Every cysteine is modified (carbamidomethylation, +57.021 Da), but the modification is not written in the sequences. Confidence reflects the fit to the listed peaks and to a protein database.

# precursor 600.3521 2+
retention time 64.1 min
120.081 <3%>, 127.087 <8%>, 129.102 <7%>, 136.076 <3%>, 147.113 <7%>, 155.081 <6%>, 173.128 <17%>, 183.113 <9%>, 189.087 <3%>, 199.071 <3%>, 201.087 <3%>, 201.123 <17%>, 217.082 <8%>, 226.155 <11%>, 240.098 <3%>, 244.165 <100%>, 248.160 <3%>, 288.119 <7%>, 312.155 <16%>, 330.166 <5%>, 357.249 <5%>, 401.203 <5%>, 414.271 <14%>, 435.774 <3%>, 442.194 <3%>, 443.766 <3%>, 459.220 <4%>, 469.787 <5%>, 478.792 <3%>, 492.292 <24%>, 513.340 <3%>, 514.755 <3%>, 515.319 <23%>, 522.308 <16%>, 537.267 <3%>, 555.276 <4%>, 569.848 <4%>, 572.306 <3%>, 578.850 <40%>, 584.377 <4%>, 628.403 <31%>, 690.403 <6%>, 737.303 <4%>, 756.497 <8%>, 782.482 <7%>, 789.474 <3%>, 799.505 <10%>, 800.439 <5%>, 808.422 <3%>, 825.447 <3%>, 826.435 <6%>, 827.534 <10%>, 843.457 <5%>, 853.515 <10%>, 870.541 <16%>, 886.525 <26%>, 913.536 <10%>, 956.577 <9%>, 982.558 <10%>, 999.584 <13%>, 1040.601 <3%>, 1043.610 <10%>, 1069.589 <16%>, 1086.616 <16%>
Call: ISEAK[Carbamyl]LTGIPK (highly likely)
Elemental formula: C53H94N14O17
Mass error: -2.1 ppm
Protein: Biglycan (BGN, P21810)
Order not shown by the fragments: none
Fragment ions: 147.113 [y1] | 244.165 [y2] | 357.249 [y3] | 414.271 [y4] | 515.319 [y5] | 628.403 [y6] | 799.505 [y7] | 870.541 [y8] | 435.774 [y8 2+] | 999.584 [y9] | 1086.616 [y10] | 201.123 [b2] | 330.166 [b3] | 401.203 [b4] | 572.306 [b5] | 843.457 [b8] | 129.102 [y1-H2O] | 226.155 [y2-H2O] | 782.482 [y7-NH3] | 853.515 [y8-NH3] | 982.558 [y9-NH3] | 1069.589 [y10-NH3] | 183.113 [b2-H2O] | 312.155 [b3-H2O] | 555.276 [b5-NH3] | 825.447 [b8-H2O] | 826.435 [b8-NH3] | 173.128 [a2] | 189.087 [internal-SE-CO] | 199.071 [internal-SE-H2O] | 201.087 [internal-EA] | 217.082 [internal-SE] | 288.119 [internal-SEA] | 459.220 [internal-SEAK[Carbamyl]]

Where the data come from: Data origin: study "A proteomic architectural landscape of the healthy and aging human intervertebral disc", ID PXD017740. In terms of species, the sample is from Homo sapiens. Spatial proteomics of human lumbar intervertebral discs from a young and an aged cadaver, sampling 11 locations (outer and inner annulus fibrosus, nucleus pulposus and transition zone) across three disc levels to build a reference proteome and describe age-related changes. Conditions of this sample: material: intervertebral disc; extract: 4M guanidine hydrochloride extract, tryptic peptides; fraction: high pH reversed-phase fraction 2. The proteins had been digested by trypsin. For these measurements the instrument was Orbitrap Fusion Lumos and fragmentation was done by HCD.